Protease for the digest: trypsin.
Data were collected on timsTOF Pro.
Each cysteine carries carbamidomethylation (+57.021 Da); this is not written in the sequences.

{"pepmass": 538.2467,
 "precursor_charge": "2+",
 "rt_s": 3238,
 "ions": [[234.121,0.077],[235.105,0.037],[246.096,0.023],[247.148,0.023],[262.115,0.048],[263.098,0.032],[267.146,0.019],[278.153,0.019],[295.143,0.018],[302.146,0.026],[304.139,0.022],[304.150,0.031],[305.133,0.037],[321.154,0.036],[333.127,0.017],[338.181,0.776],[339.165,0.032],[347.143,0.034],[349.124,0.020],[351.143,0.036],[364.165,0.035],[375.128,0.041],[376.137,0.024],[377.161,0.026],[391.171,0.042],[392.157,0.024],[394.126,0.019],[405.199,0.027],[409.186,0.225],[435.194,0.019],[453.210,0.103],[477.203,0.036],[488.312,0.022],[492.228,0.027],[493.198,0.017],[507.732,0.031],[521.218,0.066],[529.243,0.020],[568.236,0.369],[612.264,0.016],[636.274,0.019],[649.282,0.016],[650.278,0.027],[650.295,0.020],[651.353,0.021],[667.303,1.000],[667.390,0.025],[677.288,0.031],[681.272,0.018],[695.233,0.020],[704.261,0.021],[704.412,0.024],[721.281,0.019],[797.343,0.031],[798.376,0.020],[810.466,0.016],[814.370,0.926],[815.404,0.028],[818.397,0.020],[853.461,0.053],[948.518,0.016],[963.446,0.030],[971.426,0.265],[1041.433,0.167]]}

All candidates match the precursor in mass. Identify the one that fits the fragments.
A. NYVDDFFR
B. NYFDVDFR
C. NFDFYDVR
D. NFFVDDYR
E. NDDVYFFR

Answer: D

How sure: high, 99%
Labelled peaks: 667.303 is y5; 814.370 is y6; 338.181 is y2; 568.236 is y4; 409.186 is b3; 453.210 is y3; 234.121 is a2; 262.115 is b2; 391.171 is b3-H2O; 321.154 is y2-NH3; 797.343 is y6-NH3; 650.278 is y5-NH3; 392.157 is b3-NH3; 529.243 is prec-H2O^2; 394.126 is int(DDY); 435.194 is y3-H2O; 721.281 is b6-NH3; 295.143 is int(FF)